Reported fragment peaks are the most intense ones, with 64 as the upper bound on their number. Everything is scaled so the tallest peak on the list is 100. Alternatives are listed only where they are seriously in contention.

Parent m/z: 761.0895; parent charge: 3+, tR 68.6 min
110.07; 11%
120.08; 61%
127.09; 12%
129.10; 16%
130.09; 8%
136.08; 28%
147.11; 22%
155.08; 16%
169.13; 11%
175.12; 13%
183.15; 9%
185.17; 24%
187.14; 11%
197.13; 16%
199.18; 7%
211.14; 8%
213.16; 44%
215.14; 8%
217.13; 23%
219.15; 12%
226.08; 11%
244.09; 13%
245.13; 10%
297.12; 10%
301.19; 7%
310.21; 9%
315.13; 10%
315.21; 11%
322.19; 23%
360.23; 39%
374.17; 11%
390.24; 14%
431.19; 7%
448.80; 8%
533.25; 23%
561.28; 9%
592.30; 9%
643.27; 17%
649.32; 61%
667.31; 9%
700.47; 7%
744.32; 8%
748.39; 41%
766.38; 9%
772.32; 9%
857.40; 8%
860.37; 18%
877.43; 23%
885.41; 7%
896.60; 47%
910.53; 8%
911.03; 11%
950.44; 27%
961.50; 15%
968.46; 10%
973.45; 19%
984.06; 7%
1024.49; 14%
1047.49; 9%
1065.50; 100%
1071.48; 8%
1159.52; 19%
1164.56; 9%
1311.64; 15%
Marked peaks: 175.12 y1 +R, 700.47 y6, 896.60 y8 +PV, 448.80 y8++, 910.53 y18++, 984.06 y19++ +F, 244.09 b2 +EN, 315.13 b3 +A, 226.08 b2-H2O, 297.12 b3-H2O, 110.07 immonium H, 120.08 immonium F, 911.03 y18++ isotope
Proposed peptides:
1. ENAFSAVGSHSQAVPVLVSLLR | 90%
Molecular formula: C101H165N29O31 | Precursor mass error: +10.5 ppm | Bonds covered: 6 of 21 | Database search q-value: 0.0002

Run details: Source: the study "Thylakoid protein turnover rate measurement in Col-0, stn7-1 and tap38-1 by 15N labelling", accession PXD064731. Sample organism: Arabidopsis thaliana. The sample: strain: Col-0; genotype: wild type; treatment: 15N metabolic labelling. The protease used was trypsin. Precursors were fragmented using HCD; instrument: Orbitrap Exploris 240.